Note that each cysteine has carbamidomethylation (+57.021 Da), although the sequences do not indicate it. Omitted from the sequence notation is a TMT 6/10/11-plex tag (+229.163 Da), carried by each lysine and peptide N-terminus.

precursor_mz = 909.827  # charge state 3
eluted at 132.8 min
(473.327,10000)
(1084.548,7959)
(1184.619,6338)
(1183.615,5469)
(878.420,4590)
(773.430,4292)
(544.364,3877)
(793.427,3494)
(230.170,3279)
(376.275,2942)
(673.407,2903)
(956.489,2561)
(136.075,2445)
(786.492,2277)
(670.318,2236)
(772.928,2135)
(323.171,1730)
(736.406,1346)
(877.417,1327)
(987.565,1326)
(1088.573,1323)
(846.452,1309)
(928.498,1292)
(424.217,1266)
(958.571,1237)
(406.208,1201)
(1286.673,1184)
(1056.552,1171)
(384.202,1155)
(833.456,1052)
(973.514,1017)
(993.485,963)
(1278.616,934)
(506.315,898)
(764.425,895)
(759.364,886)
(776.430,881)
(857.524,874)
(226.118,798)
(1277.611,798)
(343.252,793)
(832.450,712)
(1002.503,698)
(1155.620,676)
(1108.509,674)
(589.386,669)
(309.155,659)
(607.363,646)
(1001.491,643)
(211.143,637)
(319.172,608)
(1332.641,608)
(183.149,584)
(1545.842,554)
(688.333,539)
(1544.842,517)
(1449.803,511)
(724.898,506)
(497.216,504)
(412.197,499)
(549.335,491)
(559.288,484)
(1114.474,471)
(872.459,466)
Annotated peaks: 136.08 -> immonium Y; 226.12 -> int. PGA; 230.17 -> cleaved tag; 323.17 -> int. PPGA; 343.25 -> b1+; 376.28 -> y1+; 424.22 -> int. PPGAT; 473.33 -> y2+; 506.32 -> b2+; 544.36 -> y3+; 607.36 -> b3+; 673.41 -> y4+; 736.41 -> b4+; 772.93 -> y13++; 786.49 -> y5+; 793.43 -> b5+; 857.52 -> y6+; 928.50 -> a6+; 956.49 -> b6+; 958.57 -> y7+; 1056.55 -> a7+; 1084.55 -> b7+; 1155.62 -> a8+; 1183.62 -> b8+; 1184.62 -> b8+ 13C; 1544.84 -> y13+; 1545.84 -> y13+ 13C
What it could be:
  LYTEGYQVPPGATYTAIEAPK - 99%
Elemental formula: C121[13C]8H197N25[15N]2O37
Monoisotopic mass: 2726.4573 Da
Intensity explained: 64%
Cleavages seen: 15 of 20
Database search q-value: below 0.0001
Source protein: NADH dehydrogenase [ubiquinone] iron-sulfur protein 2, mitochondrial (NDUFS2, A0ABI7XYQ6)
Residues: 451-471
Protein's organism: Felis catus
Order taken from the database: P9-Y14

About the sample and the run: The sample comes from Felis catus. Sample conditions: material: kidney cortex. Proteolysis: trypsin. Spectra were acquired on Orbitrap Fusion Lumos.